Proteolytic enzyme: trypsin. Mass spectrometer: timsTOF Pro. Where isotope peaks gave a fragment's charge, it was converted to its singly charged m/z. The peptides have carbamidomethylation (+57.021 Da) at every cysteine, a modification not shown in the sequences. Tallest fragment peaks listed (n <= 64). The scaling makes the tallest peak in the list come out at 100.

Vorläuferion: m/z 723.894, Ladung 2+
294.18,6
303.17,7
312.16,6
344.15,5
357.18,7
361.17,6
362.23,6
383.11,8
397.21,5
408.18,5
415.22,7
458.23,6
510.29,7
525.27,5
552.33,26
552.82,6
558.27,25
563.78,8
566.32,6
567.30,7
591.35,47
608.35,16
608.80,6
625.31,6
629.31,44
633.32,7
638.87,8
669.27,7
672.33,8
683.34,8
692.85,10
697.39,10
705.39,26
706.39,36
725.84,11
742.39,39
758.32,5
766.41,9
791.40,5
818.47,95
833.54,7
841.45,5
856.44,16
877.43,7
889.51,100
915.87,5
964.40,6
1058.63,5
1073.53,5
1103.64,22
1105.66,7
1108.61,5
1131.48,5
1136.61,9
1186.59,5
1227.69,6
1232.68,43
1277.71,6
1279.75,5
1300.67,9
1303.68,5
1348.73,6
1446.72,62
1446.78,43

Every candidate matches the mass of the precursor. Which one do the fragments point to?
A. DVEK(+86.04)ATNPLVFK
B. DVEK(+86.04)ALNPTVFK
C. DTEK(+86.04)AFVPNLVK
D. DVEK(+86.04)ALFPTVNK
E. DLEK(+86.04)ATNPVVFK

B fits best.

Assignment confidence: fairly confident, 90%
Assigned peaks: y2 294.18; b3 344.15; int. EK(+86.04)A-H2O 397.21; int. EK(+86.04)A 415.22; y9²⁺ 552.33; b4 558.27; y5 591.35; b5 629.31; y6 705.39; b6 742.39; y7 818.47; b7 856.44; y8 889.51; y9 1103.64; y10 1232.68; b11 1300.67; precursor 1446.78